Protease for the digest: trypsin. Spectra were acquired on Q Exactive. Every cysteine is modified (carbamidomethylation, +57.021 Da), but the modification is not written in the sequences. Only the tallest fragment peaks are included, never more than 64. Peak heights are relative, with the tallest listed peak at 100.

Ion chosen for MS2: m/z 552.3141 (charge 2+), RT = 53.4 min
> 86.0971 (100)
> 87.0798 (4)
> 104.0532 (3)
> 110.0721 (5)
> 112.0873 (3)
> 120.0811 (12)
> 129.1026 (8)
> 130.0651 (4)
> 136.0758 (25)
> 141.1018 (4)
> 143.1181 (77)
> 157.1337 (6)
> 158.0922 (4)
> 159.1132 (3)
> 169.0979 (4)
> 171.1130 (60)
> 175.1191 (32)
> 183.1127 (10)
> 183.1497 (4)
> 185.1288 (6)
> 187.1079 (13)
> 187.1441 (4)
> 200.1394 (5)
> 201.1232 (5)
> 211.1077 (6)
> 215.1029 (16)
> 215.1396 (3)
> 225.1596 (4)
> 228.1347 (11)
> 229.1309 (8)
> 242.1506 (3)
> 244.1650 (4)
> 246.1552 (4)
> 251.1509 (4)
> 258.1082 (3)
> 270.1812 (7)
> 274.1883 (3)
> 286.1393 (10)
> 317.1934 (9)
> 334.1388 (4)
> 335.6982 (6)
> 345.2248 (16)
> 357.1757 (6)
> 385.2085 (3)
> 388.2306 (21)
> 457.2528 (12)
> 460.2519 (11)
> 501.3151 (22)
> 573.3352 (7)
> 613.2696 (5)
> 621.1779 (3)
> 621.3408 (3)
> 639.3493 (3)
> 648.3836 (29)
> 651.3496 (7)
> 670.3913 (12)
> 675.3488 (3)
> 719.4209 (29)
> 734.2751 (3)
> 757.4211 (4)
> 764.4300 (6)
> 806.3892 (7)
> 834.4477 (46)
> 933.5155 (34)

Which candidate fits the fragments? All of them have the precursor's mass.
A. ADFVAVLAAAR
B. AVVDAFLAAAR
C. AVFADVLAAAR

B fits best. The b and y ions that match come to 6 for A, 12 for B and 7 for C.

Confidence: confident
Annotated peaks: 175.1191 = y1 | 246.1552 = y2 | 317.1934 = y3 | 388.2306 = y4 | 501.3151 = y5 | 648.3836 = y6 | 719.4209 = y7 | 834.4477 = y8 | 933.5155 = y9 | 171.1130 = b2 | 270.1812 = b3 | 385.2085 = b4 | 158.0922 = y1-17 | 229.1309 = y2-17 | 143.1181 = a2 | 157.1337 = int LA-28 | 185.1288 = int LA | 187.1079 = int VD-28 | 215.1029 = int VD | 286.1393 = int VDA | 334.1388 = int DAF | 86.0971 = immonium L/I | 112.0873 = immonium R-17 | 120.0811 = immonium F